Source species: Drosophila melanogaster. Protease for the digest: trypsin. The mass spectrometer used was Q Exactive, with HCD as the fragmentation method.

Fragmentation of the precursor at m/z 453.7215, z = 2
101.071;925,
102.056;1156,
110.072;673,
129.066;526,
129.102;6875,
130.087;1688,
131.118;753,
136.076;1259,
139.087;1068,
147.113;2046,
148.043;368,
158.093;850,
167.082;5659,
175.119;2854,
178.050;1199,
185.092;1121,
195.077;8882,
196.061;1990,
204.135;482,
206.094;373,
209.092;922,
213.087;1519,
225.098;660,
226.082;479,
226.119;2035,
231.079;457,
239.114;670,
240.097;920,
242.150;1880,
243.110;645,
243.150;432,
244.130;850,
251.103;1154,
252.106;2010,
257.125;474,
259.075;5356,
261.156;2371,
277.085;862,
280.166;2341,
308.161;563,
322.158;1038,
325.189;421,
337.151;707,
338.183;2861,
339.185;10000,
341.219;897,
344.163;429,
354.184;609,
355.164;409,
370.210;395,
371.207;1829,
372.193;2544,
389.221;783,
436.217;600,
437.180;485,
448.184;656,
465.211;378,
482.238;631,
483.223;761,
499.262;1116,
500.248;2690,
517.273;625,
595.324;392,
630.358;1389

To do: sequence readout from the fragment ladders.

Precursor m/z 453.7215 at 2+ works out to 905.428 Da neutral mass.

Stepping through the y ions from the C-terminus, beginning from water plus a proton (19.018):
y1 147.113: +128.095 = K
y2 261.156: +114.043 = N
y4 517.273: +256.117 = a mass that would fit Q + Q
y5 630.358: +113.085 = L/I
Interval from the last y ion to the full peptide (MH+): 276.08 = perhaps E + M(+15.99) (order unknown)

Sequence with mass gaps: [gap 276.08]L[gap 256.117]NK. L stands for leucine or isoleucine, which have the same mass.

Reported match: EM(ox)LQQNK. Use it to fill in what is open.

EM(ox) accounts for the 276.08 gap (calc. 276.078).
QQ accounts for the 256.117 gap (calc. 256.117).
The whole peptide comes to 905.428 Da, against 905.428 measured.

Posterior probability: 99%
Fragment annotation:
101.071 → Imm-Q
102.056 → a(1)
129.102 → y(1)-H2O
130.087 → y(1)-NH3
147.113 → y(1)
213.087 → b(2)-CH4SO
244.130 → y(2)-NH3
259.075 → b(2)-H2O
261.156 → y(2)
277.085 → b(2)
370.210 → internal-LQQ
371.207 → y(3)-H2O
372.193 → y(3)-NH3
499.262 → y(4)-H2O
500.248 → y(4)-NH3
517.273 → y(4)
630.358 → y(5)